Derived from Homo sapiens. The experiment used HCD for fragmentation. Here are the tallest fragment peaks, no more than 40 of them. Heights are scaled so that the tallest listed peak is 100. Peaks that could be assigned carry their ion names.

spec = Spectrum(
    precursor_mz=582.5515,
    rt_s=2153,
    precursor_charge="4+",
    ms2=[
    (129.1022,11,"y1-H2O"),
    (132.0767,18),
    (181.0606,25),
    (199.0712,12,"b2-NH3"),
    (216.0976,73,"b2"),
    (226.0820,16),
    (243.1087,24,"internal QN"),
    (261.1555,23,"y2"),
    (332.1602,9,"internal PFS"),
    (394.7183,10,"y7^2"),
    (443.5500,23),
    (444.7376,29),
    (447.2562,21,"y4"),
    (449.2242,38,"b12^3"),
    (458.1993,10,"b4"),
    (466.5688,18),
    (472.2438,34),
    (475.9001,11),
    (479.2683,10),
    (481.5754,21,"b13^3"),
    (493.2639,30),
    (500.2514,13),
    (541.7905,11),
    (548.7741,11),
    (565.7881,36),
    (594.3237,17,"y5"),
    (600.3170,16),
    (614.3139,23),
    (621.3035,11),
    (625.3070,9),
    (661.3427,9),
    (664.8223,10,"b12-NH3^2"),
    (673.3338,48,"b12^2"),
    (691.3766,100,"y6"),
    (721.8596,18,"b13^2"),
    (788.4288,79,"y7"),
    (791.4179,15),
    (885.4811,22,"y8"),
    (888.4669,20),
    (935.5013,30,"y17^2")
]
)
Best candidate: SQNQPTGIHREPPPPPFSVNK (good, 90%)
Theoretical neutral mass: 2326.1818 Da
Precursor error: -2.1 ppm
Share of listed intensity explained: 60%
Cleavages seen: 9 of 20
Source protein: Inositol polyphosphate 5-phosphatase OCRL (OCRL, Q01968)
Protein's organism: Homo sapiens
Order taken from the database: S1-Q2, N3-Q4, P5-P12, S18-V19, N20-K21